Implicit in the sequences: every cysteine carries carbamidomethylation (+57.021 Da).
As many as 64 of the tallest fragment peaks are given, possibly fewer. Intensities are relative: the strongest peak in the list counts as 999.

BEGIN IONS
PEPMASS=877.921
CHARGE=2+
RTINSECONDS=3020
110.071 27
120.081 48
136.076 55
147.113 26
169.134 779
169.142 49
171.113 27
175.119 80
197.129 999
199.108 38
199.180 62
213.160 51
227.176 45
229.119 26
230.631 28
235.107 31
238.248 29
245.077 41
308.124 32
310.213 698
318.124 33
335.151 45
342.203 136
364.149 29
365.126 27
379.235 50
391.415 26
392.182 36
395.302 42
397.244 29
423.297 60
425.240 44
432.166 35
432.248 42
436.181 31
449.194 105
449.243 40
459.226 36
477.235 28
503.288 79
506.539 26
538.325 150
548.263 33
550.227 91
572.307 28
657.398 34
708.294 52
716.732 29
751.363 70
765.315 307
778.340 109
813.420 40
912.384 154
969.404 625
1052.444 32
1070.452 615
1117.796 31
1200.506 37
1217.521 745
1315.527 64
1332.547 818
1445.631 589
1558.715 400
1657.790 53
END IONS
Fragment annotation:
175.119 y1 +R
335.151 y2 +C
449.194 y3 +N
548.263 y4 +V
708.294 y5 +C
765.315 y6 +G
912.384 y7 +F
969.404 y8 +G
1070.452 y9 +T
1217.521 y10 +F
1332.547 y11 +D
1445.631 y12 +L
1558.715 y13 +L
1657.790 y14 +V
197.129 b2 +PV
310.213 b3 +L
423.297 b4 +L
538.325 b5 +D
318.124 y2-NH3
432.166 y3-NH3
1052.444 y9-H2O
1315.527 y11-NH3
169.134 a2
395.302 a4
199.180 LL-CO internal
213.160 VL internal
227.176 LL internal
229.119 LD internal
342.203 LLD internal
364.149 DFT internal
365.126 FGC internal
477.235 LDFT internal
120.081 imm. F
Proposed peptide: PVLLDFTGFGCVNCR [0.99]
Formula: C77H119N21O22S2
Calculated mass: 1753.8280 Da
Matched intensity: 86%
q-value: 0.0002
Residues whose order the peaks leave open: none

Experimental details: organism=Prevotella intermedia ATCC 25611 = DSM 20706. Sample details: strain: ATCC 25611. Digestion enzyme: trypsin. The measurements were made on Orbitrap Fusion Lumos.